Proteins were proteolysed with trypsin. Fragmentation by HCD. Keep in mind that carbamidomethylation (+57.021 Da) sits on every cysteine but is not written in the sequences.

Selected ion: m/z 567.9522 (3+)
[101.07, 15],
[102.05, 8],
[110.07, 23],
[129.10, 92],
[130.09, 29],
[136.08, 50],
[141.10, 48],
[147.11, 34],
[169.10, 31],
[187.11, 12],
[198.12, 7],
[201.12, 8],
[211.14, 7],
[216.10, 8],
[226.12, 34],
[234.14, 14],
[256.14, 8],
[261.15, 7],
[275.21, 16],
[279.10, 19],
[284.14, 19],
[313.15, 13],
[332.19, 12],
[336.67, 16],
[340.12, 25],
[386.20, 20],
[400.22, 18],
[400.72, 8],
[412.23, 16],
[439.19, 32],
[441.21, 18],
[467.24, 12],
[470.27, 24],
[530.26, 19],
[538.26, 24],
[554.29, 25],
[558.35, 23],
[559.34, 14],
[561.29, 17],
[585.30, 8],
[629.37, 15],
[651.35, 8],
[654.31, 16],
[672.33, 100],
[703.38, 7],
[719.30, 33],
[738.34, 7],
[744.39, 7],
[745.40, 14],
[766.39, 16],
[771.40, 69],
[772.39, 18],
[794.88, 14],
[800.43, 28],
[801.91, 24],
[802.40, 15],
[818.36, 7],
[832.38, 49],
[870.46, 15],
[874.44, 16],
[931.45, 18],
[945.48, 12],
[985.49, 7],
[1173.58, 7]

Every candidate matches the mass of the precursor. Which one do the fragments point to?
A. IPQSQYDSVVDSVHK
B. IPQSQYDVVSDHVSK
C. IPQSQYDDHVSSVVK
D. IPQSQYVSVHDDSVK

Candidate B, IPQSQYDVVSDHVSK.

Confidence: very high, 99%
Peak labels:
| m/z | ion |
|---|---|
| 672.33 | y6 |
| 129.10 | y1-H2O |
| 771.40 | y7 |
| 136.08 | imm(Y) |
| 832.38 | b7 |
| 147.11 | y1 |
| 719.30 | int. PQSQYD |
| 439.19 | int. VSDH |
| 130.09 | y1-NH3 |
| 340.12 | int. SDH |
| 554.29 | b5 |
| 470.27 | y4 |
| 110.07 | imm(H) |
| 386.20 | y7²⁺ |
| 530.26 | y14³⁺ |
| 441.21 | int. PQSQ |
| 931.45 | b8 |
| 336.67 | y6²⁺ |
| 654.31 | y6-H2O |
| 870.46 | y8 |
| 101.07 | imm(Q) |
| 794.88 | y14²⁺ |
| 234.14 | y2 |
| 313.15 | int. PQS |
| 585.30 | y5 |
| 985.49 | y9 |
| 211.14 | b2 |